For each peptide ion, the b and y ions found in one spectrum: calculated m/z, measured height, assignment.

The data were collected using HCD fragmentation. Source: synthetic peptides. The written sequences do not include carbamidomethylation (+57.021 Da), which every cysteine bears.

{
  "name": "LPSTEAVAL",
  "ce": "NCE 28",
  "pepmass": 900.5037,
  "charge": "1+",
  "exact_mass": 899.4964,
  "mz_values": [203.139,211.144,298.176,399.224,502.287,528.266,599.304,603.335,698.372,769.409,787.420],
  "intensity_values": [3,8,6,10,1,39,95,2,100,50,13],
  "ion": ["y2","b2","b3","b4","y5","b5","b6","y6","b7","b8","y8"]
}

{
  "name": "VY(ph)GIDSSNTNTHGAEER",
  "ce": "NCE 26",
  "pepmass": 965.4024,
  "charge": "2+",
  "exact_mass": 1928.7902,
  "mz_values": [175.119,304.162,343.105,400.127,433.204,504.241,513.211,561.263,628.238,651.787,698.322,709.301,765.843,794.353,799.369,913.412,915.868,1014.460,1128.503,1215.535,1302.567,1369.542,1417.594,1497.601,1626.643],
  "intensity_values": [13,24,25,16,16,6,35,52,59,7,34,13,6,100,19,13,32,24,22,24,69,23,36,7,7],
  "ion": ["y1","y2","b2","b3","y3","y4","b4","y5","b5","y12++","y6","y13++","y14++","y15++","y7","y8","y16++","y9","y10","y11","y12","b12","y13","b14","b15"]
}

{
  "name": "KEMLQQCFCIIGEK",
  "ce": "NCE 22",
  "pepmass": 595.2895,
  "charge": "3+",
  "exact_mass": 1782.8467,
  "mz_values": [147.113,258.145,276.155,280.176,315.668,333.177,360.191,379.697,389.185,433.726,446.261,459.712,502.269,513.741,533.246,559.345,577.770,613.262,630.328,641.800,669.804,698.342,719.376,726.346,758.387,763.862,819.378,866.444,918.417,1026.475,1065.486,1154.533,1225.516,1338.600],
  "intensity_values": [10,7,4,1,26,60,14,29,19,17,44,30,43,18,10,39,38,16,52,17,12,12,100,5,30,4,2,97,19,54,8,16,2,2],
  "ion": ["y1","b2","y2","y5++","b5++","y3","y6++","b6++","b3","y7++","y4","b7++","b4","y8++","b8++","y5","y9++","b9++","b5","y10++","b10++","y11++","y6","b11++","b6","y12++","b13++","y7","b7","y8","b8","y9","b9","b10"]
}

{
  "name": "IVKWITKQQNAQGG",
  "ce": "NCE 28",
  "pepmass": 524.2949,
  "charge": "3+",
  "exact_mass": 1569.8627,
  "mz_values": [133.061,213.160,261.119,332.156,341.255,371.237,466.233,527.334,563.343,620.364,640.418,655.883,679.862,719.912,729.397,741.466,748.423,830.411,869.561,997.619],
  "intensity_values": [100,29,11,2,9,2,2,17,13,43,21,49,9,29,3,12,2,2,3,3],
  "ion": ["y2","b2","y3","y4","b3","b6++","y9++","b4","b9++","b10++","b5","b11++","y12++","b12++","y13++","b6","b13++","y8","b7","b8"]
}

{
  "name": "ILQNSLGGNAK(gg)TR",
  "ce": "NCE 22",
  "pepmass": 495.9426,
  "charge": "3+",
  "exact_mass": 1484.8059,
  "mz_values": [175.119,227.175,276.167,295.174,352.196,355.234,380.707,409.217,465.759,469.277,509.275,518.305,556.309,566.297,589.342,630.326,686.868,703.385,760.406,783.436,817.427,897.479,930.512,1017.544,1131.587],
  "intensity_values": [2,30,9,3,4,6,5,12,5,2,7,14,10,24,9,100,43,4,6,1,23,2,3,3,2],
  "ion": ["y1","b2","y2","y4++","y5++","b3","y6++","y7++","y8++","b4","y9++","y3","b5","y10++","y4","y11++","y12++","y5","y6","b8","y7","b9","y8","y9","y10"]
}

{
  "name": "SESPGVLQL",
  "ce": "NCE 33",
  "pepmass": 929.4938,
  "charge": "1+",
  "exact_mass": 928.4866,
  "mz_values": [217.082,260.160,304.114,373.245,401.167,458.188,529.334,557.257,626.387,670.341,713.419,798.399],
  "intensity_values": [16,22,24,20,2,17,1,43,100,21,11,7],
  "ion": ["b2","y2","b3","y3","b4","b5","y5","b6","y6","b7","y7","b8"]
}

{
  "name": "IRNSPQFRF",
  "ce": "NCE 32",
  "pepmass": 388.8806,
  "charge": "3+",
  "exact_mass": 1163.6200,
  "mz_values": [166.086,192.621,236.137,270.192,284.664,322.187,347.687,384.235,469.256,471.267,526.275,568.320,597.314,694.367,696.379],
  "intensity_values": [10,2,11,13,6,32,9,33,75,100,11,2,47,17,2],
  "ion": ["y1","b3++","b4++","b2","b5++","y2","y5++","b3","y3","b4","y8++","b5","y4","y5","b6"]
}

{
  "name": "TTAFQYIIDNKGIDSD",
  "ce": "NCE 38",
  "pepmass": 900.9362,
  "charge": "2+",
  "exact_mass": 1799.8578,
  "mz_values": [134.045,203.103,221.077,274.140,336.104,421.208,506.209,549.267,634.304,712.330,748.347,863.374,976.458,1089.542,1252.606,1352.684],
  "intensity_values": [17,87,39,100,17,39,9,13,100,26,74,52,39,17,9,4],
  "ion": ["y1","b2","y2","b3","y3","b4","y5","b5","y6","b6","y7","y8","y9","y10","y11","b12"]
}

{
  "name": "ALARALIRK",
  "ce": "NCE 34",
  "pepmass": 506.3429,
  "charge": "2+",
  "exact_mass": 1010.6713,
  "mz_values": [147.113,185.128,412.267,433.290,596.388,600.419,709.472],
  "intensity_values": [33,50,17,100,33,33,50],
  "ion": ["y1","b2","b4","b8++","b6","y5","b7"]
}

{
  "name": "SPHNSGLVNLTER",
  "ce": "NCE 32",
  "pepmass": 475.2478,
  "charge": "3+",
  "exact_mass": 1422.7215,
  "mz_values": [175.119,185.092,259.650,290.627,304.162,322.151,347.169,396.704,405.209,436.194,518.293,523.226,580.247,632.336,693.331,731.405,792.400,906.443],
  "intensity_values": [18,1,1,3,9,3,4,2,56,4,37,2,22,100,51,15,9,6],
  "ion": ["y1","b2","y4++","b6++","y2","b3","b7++","b8++","y3","b4","y4","b5","b6","y5","b7","y6","b8","b9"]
}

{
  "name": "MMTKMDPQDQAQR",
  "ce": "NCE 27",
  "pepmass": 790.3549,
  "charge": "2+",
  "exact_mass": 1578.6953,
  "mz_values": [175.119,263.088,364.136,374.215,492.231,502.273,608.791,617.300,623.271,659.314,724.835,738.298,745.359,842.411,957.438,963.410,1078.437,1088.479,1216.574,1317.622],
  "intensity_values": [6,9,8,2,10,26,23,3,15,39,8,56,2,100,41,2,13,38,7,7],
  "ion": ["y1","b2","b3","y3","b4","y4","y10++","y5","b5","y11++","y12++","b6","y6","y7","y8","b8","b9","y9","y10","y11"]
}

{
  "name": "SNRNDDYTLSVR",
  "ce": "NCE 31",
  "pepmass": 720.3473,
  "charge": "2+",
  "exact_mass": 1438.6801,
  "mz_values": [175.119,202.082,274.187,358.183,361.219,472.226,474.303,483.699,575.351,583.757,587.253,619.810,676.831,702.280,738.414,853.441,865.344,966.391,968.468,1079.475,1082.511,1166.507,1265.576],
  "intensity_values": [40,7,6,14,13,8,9,2,11,4,36,10,4,87,100,38,6,12,14,11,25,12,13],
  "ion": ["y1","b2","y2","b3","y3","b4","y4","b8++","y5","b10++","b5","y10++","y11++","b6","y6","y7","b7","b8","y8","b9","y9","b10","b11"]
}

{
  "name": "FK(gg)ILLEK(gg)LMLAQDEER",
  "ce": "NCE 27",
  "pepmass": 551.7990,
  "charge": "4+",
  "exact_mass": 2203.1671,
  "mz_values": [175.119,274.619,304.162,338.648,365.237,374.167,390.214,430.709,433.204,496.229,503.298,548.231,550.827,552.771,607.369,616.382,634.345,672.889,673.840,676.290,729.431,738.362,747.327,764.950,794.904,858.508,860.411,991.451,1104.535],
  "intensity_values": [11,6,17,11,3,9,14,7,27,5,28,100,9,4,18,58,6,27,28,72,40,19,52,12,9,13,20,9,7],
  "ion": ["y1","y4++","y2","y5++","b5++","y6++","b2","y7++","y3","y8++","b3","y4","b7++","y9++","b8++","b4","b14+++","b9++","y10++","y5","b10++","y11++","y6","b11++","y12++","b6","y7","y8","y9"]
}

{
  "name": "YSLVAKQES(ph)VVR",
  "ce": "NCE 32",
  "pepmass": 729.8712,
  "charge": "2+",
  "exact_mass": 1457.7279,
  "mz_values": [175.119,251.103,274.187,364.187,373.256,463.255,498.747,534.292,540.254,548.282,604.824,648.340,790.446,925.450,996.487,1095.556],
  "intensity_values": [75,95,29,95,40,55,18,16,20,28,29,23,22,45,100,27],
  "ion": ["y1","b2","y2","b3","y3","b4","y8++","b5","y4","y9++","y10++","y11++","b7","y7","y8","y9"]
}